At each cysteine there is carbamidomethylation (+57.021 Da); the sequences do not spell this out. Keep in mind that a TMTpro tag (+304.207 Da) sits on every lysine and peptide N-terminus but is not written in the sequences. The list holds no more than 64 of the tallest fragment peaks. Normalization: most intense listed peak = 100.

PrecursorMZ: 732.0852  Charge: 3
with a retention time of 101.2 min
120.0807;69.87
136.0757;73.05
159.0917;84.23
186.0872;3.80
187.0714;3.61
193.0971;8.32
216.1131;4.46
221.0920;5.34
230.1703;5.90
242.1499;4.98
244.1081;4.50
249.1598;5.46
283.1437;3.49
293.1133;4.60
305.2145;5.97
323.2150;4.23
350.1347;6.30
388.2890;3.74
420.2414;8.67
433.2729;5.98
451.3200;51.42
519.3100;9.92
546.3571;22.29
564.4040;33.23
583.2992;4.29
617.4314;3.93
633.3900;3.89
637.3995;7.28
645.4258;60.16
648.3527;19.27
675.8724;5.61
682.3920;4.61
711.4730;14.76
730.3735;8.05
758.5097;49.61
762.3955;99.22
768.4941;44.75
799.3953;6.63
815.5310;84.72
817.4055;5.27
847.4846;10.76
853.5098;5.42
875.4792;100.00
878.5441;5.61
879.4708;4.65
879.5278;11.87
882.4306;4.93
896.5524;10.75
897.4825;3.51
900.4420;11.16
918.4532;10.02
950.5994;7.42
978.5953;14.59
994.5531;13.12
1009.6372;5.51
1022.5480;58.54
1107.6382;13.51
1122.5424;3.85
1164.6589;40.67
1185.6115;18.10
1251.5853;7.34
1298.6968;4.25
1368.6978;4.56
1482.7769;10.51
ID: DVENLFYLQGFLK
Estimated probability: 99%
Other possibilities: -
Modifications: only the fixed ones
Monoisotopic mass: 2193.2331 Da
Error: +0.3 ppm
Intensity explained: 54%
Bond coverage: 12 of 12
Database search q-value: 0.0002
Order not shown by the fragments: none
Ion assignments: [(120.0807, "imm F"), (136.0757, "imm Y"), (186.0872, "int. QG"), (242.1499, "int. LQ"), (305.2145, "whole tag"), (420.2414, "b1"), (451.3200, "y1"), (519.3100, "b2"), (564.4040, "y2"), (648.3527, "b3"), (711.4730, "y3"), (762.3955, "b4"), (768.4941, "y4"), (847.4846, "a5"), (875.4792, "b5"), (879.5278, "y5-NH3"), (896.5524, "y5"), (994.5531, "a6"), (1009.6372, "y6"), (1022.5480, "b6"), (1185.6115, "b7"), (1298.6968, "b8")]

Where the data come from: The sample derives from Rattus norvegicus. Sample conditions: material: hippocampus; time: young adult (8 weeks old at start); tmt mix: ethanol gavage and water gavage rats; fraction: 14. Digestion was done with trypsin. For these measurements the instrument was Q Exactive HF.